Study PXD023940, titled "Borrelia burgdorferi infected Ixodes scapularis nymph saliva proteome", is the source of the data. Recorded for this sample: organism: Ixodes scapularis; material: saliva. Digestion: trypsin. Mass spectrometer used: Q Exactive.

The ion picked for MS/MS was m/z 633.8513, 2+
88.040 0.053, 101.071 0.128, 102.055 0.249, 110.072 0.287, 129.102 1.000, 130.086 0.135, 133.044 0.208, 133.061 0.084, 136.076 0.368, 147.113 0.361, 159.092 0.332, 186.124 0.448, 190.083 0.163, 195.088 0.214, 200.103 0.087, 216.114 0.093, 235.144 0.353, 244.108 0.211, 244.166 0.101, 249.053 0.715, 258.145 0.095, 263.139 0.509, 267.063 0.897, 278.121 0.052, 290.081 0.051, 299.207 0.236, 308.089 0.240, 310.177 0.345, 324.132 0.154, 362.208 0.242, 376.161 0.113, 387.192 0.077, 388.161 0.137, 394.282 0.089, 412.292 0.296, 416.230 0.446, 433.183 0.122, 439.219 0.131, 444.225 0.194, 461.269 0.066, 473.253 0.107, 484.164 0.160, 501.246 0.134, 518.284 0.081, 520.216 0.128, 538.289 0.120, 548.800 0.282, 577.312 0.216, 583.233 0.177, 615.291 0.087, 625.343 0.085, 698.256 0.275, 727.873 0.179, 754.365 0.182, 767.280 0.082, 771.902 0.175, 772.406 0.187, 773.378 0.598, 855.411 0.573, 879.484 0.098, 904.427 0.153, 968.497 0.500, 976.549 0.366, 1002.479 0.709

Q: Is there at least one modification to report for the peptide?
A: No.

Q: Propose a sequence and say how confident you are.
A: LGKLTTDVEYK
Est. probability: 99%

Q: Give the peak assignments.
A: y1+ +K at 147.113 | y2+ +Y at 310.177 | y3+ +E at 439.219 | y4+ +V at 538.289 | y6+ +TD at 754.365 | y7+ +T at 855.411 | y8+ +L at 968.497 | y9++ +K at 548.800 | y10++ +G at 577.312 | b3+ +LGK at 299.207 | b4+ +L at 412.292 | y1-H2O+ at 129.102 | y1-NH3+ at 130.086 | b4-H2O+ at 394.282 | p-NH3++ at 625.343 | imm D at 88.040 | imm E at 102.055 | imm Y at 136.076
Likely interfering peptide: GHEC[Carbamidomethyl]VDC[Carbamidomethyl]EAQETHPFVATSQVK (4+, m/z 633.03): b2+ at 195.088 | b3+ at 324.132 | y4+ at 461.269 | b4+ at 484.164 | b5+ at 583.233 | b6+ at 698.256 | y9+ at 976.549